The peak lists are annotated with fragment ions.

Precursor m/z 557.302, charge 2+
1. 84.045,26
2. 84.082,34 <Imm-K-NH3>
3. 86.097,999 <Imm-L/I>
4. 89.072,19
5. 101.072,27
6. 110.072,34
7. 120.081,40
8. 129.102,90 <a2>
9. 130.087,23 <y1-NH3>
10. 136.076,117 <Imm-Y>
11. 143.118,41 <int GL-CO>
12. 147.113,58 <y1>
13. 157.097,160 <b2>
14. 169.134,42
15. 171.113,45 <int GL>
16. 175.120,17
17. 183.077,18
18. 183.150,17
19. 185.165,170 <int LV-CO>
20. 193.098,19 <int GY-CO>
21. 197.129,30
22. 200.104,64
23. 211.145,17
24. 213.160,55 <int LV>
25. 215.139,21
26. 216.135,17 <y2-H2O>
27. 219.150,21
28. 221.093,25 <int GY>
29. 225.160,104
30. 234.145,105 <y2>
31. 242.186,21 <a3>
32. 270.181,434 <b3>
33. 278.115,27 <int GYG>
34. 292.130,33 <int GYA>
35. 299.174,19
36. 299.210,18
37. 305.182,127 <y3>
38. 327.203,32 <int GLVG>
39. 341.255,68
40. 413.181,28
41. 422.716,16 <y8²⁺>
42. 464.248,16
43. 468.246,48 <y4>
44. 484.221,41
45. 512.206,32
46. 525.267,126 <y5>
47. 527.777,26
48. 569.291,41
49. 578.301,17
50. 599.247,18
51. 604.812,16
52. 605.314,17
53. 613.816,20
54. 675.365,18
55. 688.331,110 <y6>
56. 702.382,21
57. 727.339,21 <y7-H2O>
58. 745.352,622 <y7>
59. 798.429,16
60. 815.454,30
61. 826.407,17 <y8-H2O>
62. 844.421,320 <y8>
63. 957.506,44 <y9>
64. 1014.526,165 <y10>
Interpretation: VGLVGYGYASK (confident, 99%)
PTMs: none; Elemental formula: C52H80N12O15; Calculated monoisotopic mass: 1112.5866 Da; From protein: Oxidoreductase (GPY51_03850, A0A6L9JGR5); Protein positions: 7-17; Protein's organism: Photorhabdus laumondii; Residues the ladder does not order: none

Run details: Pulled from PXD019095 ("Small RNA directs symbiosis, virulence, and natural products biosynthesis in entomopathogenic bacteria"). Species of origin: Photorhabdus laumondii. Protein cleavage by trypsin. Data were collected on Q Exactive.